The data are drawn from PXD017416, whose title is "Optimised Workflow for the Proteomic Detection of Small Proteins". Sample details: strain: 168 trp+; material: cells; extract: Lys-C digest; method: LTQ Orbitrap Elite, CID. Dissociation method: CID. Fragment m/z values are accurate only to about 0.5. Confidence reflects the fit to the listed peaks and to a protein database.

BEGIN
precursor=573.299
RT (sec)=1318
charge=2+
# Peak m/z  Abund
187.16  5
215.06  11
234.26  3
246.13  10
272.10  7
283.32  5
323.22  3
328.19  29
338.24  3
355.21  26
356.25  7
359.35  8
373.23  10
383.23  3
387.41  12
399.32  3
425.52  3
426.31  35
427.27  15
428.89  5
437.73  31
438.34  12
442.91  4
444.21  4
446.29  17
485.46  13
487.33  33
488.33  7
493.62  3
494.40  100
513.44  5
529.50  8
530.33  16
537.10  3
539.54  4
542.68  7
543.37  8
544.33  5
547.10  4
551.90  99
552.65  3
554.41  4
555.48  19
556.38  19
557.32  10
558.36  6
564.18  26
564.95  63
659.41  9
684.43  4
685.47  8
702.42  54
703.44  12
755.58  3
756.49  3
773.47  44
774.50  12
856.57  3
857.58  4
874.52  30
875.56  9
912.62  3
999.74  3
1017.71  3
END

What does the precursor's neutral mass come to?
1144.583 Da, the result of (m/z minus 1.00728) times 2.

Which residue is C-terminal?
Lysine, symbol K.

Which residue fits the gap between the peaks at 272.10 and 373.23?
Observed 101.13, residue mass 101.05, matched to threonine (T).

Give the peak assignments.
234.26 = y2, 487.33 = y4, 702.42 = y6, 773.47 = y7, 387.41 = y7^2, 874.52 = y8, 437.73 = y8^2, 494.40 = y9^2, 272.10 = b2, 373.23 = b3, 444.21 = b4, 659.41 = b6, 912.62 = b8, 556.38 = y5-18, 684.43 = y6-18, 685.47 = y6-17, 755.58 = y7-18, 856.57 = y8-18, 857.58 = y8-17, 485.46 = y9-18^2, 355.21 = b3-18, 426.31 = b4-18, 554.41 = b5-18, 564.18 = parent-18^2, 356.25 = b3-18 isotope, 488.33 = y4 isotope, 703.44 = y6 isotope, 774.50 = y7 isotope, 875.56 = y8 isotope

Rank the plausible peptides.
(+43.01)-DITAQSPRSK
Match confidence: 85%
Next best: none

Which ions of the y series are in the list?
y2, y4, y6, y7, y8 and y9.

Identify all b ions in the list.
b2, b3, b4, b6 and b8.

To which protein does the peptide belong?
Divalent metal cation transporter MntH (mntH, P96593), residues 5 to 14.

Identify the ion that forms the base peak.
m/z 494.40 represents y9^2, namely the last 9 residues (ITAQSPRSK), charge 2+.